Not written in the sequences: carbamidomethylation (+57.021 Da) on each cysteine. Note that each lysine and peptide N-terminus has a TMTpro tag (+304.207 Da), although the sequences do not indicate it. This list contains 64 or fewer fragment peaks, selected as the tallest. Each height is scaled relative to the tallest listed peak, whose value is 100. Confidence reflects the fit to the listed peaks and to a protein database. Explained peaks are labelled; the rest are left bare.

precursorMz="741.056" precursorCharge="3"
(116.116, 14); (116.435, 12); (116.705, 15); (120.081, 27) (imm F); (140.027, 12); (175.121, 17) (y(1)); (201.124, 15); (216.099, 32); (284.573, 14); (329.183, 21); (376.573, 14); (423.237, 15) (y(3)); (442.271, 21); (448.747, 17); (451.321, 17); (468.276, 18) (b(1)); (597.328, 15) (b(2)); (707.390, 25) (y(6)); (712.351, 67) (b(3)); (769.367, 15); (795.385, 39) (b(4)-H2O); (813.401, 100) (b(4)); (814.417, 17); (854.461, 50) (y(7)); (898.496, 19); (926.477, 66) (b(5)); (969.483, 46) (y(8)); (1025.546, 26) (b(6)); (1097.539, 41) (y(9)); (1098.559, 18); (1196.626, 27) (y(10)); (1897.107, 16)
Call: YEDTLVVQDFGNIFTR [0.99]
Modifications: only the fixed ones | Elemental formula: C95[13C]7H154N22[15N]2O31 | Monoisotopic mass: 2220.1387 Da | Share of listed intensity explained: 67% | Cleavages seen: 12 of 15 | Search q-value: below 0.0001 | Source protein: Lysosomal protective protein (Ctsa, P16675) | Residues: 286-301 | Species: Mus musculus

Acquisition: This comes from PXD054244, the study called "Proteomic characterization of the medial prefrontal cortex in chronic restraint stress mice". The sample is from Mus musculus. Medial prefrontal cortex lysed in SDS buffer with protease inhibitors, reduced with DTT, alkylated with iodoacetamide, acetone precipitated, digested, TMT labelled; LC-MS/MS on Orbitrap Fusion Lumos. Sample details: material: medial prefrontal cortex. The peptides result from digestion with trypsin. The experiment used Orbitrap Fusion Lumos as its mass spectrometer.